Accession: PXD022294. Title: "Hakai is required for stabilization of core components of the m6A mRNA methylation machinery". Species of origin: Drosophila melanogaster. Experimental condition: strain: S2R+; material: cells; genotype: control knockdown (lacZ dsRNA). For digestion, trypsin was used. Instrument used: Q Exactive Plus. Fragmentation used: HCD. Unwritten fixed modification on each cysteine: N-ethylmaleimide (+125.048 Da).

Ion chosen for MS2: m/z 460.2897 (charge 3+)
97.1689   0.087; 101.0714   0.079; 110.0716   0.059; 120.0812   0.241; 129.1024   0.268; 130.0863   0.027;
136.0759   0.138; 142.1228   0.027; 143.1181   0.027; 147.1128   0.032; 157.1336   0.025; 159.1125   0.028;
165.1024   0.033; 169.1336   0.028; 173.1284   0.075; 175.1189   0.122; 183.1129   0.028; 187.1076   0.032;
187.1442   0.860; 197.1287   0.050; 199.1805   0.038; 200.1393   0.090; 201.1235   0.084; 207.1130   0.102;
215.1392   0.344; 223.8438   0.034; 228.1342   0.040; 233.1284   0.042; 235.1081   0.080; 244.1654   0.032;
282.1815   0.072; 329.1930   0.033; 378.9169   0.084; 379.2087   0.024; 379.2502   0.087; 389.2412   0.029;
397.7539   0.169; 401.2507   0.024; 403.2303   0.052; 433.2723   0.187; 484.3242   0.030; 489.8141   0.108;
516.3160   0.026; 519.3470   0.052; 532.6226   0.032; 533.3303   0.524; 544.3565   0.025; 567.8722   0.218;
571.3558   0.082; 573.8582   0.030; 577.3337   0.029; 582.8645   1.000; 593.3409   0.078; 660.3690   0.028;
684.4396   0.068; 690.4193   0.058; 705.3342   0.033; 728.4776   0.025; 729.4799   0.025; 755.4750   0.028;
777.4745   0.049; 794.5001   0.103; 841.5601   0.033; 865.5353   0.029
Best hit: TIVSIAPIVRPGR, secure, 99%
Formula: C62H111N19O16; Precursor error: +1.2 ppm; Protein's organism: Drosophila melanogaster; Precursor neutral mass: 1377.847 Da
Fragment matches:
159.1125,VS-CO internal
165.1024,y3++
173.1284,SI-CO internal
175.1189,y1
183.1129,SI-H2O internal
187.1076,VS internal
187.1442,a2
197.1287,b2-H2O
201.1235,SI internal
215.1392,b2
282.1815,IAP internal
329.1930,y3
389.2412,y7-NH3++
397.7539,y7++
433.2723,y8++
489.8141,y9++
533.3303,y10++
573.8582,y11-H2O++
582.8645,y11++
794.5001,y7
865.5353,y8